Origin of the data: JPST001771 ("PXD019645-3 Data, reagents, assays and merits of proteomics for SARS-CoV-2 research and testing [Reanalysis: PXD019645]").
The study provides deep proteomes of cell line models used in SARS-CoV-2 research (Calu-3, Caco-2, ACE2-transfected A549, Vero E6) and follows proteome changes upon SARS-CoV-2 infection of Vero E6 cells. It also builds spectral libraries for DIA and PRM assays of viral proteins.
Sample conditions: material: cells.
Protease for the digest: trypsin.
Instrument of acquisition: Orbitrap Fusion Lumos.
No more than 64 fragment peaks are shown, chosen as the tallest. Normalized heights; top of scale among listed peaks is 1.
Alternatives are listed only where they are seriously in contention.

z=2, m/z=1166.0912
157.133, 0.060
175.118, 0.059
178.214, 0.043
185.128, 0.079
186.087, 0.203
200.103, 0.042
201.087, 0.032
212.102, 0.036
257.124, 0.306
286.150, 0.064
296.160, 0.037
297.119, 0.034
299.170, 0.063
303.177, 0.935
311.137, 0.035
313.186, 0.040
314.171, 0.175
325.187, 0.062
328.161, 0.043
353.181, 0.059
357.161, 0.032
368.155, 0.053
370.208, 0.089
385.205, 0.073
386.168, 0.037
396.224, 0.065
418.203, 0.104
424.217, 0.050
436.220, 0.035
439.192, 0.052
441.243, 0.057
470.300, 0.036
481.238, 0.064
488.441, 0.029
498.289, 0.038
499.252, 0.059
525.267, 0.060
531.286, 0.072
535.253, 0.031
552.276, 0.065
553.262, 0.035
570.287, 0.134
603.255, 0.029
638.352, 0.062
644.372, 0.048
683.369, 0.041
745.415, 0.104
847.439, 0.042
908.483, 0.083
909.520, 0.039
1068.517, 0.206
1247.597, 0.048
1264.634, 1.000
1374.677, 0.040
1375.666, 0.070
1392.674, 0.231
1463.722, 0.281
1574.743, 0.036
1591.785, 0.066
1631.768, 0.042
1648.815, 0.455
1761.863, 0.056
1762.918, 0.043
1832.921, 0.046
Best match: GQALEALGQAQPVC[Carbamidomethyl]YTLLDQR
ID confidence: confident
Formula: C100H163N29O33S
Precursor mass error: -0.4 ppm
Share of listed intensity explained: 83%
Precursor neutral mass: 2330.168 Da
Residues whose order the peaks leave open: G1-Q2, A10-Q11, P12-V13
Peak labels:
157.133, 0.060 [internal AL-CO]
175.118, 0.059 [y1]
178.214, 0.043 [unassigned]
185.128, 0.079 [internal AL]
186.087, 0.203 [b2]
200.103, 0.042 [internal QA]
201.087, 0.032 [internal EA]
212.102, 0.036 [unassigned]
257.124, 0.306 [b3]
286.150, 0.064 [y2-NH3]
296.160, 0.037 [internal ALE-H2O]
297.119, 0.034 [unassigned]
299.170, 0.063 [internal LGQ]
303.177, 0.935 [y2]
311.137, 0.035 [unassigned]
313.186, 0.040 [internal QAL]
314.171, 0.175 [internal ALE]
325.187, 0.062 [internal QPV]
328.161, 0.043 [internal QAQ]
353.181, 0.059 [b4-NH3]
357.161, 0.032 [internal PVC[Carbamidomethyl]]
368.155, 0.053 [unassigned]
370.208, 0.089 [b4]
385.205, 0.073 [internal ALEA]
386.168, 0.037 [unassigned]
396.224, 0.065 [internal AQPV]
418.203, 0.104 [y3]
424.217, 0.050 [unassigned]
436.220, 0.035 [unassigned]
439.192, 0.052 [unassigned]
441.243, 0.057 [unassigned]
470.300, 0.036 [unassigned]
481.238, 0.064 [b5-H2O]
488.441, 0.029 [unassigned]
498.289, 0.038 [unassigned]
499.252, 0.059 [b5]
525.267, 0.060 [unassigned]
531.286, 0.072 [y4]
535.253, 0.031 [unassigned]
552.276, 0.065 [b6-H2O]
553.262, 0.035 [b6-NH3]
570.287, 0.134 [b6]
603.255, 0.029 [unassigned]
638.352, 0.062 [unassigned]
644.372, 0.048 [y5]
683.369, 0.041 [b7]
745.415, 0.104 [y6]
847.439, 0.042 [unassigned]
908.483, 0.083 [y7]
909.520, 0.039 [unassigned]
1068.517, 0.206 [y8]
1247.597, 0.048 [y10-NH3]
1264.634, 1.000 [y10]
1374.677, 0.040 [y11-H2O]
1375.666, 0.070 [y11-NH3]
1392.674, 0.231 [unassigned]
1463.722, 0.281 [y12]
1574.743, 0.036 [y13-NH3]
1591.785, 0.066 [y13]
1631.768, 0.042 [y14-NH3]
1648.815, 0.455 [y14]
1761.863, 0.056 [unassigned]
1762.918, 0.043 [unassigned]
1832.921, 0.046 [y16]